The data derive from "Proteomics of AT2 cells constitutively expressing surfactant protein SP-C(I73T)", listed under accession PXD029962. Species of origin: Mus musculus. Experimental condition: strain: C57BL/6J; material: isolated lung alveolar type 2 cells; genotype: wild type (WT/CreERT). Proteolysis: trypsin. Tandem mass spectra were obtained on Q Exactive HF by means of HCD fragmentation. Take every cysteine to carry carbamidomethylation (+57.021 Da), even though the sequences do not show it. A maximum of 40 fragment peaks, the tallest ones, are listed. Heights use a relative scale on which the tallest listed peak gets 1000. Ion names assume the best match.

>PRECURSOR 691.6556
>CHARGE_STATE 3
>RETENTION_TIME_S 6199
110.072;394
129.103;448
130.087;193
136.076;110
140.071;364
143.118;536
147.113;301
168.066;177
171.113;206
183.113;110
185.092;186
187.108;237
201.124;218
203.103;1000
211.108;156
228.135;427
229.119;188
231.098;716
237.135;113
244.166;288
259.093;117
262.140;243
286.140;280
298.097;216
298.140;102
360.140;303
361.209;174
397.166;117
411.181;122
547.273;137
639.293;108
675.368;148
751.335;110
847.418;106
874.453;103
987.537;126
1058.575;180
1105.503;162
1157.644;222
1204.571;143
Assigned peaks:
- y1, 147.113
- y2, 262.140
- y3, 361.209
- y5, 547.273
- y6, 675.368
- y8, 847.418
- y10, 1105.503
- y11, 1204.571
- y13++, 751.335
- b2, 231.098
- b3, 360.140
- y1-H2O, 129.103
- y1-NH3, 130.087
- a2, 203.103
- int EV-CO, 201.124
- int EV-H2O, 211.108
- int EV, 229.119
- int HV, 237.135
- int EE, 259.093
- int ADV, 286.140
- int CH, 298.097
- int CHV, 397.166
- int ICH, 411.181
- imm H, 110.072
Assignment: TEEVICHVEEGDKADVDK (secure)
Theoretical neutral mass: 2071.9368 Da | Error: +3.9 ppm | Bonds covered: 11 of 17 | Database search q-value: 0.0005 | Observed mass: 2071.945 Da | Specificity: one end was not made by the enzyme | Residues the ladder does not order: T1-E2, V4-I5, C6-H7, G11-D12, A14-D15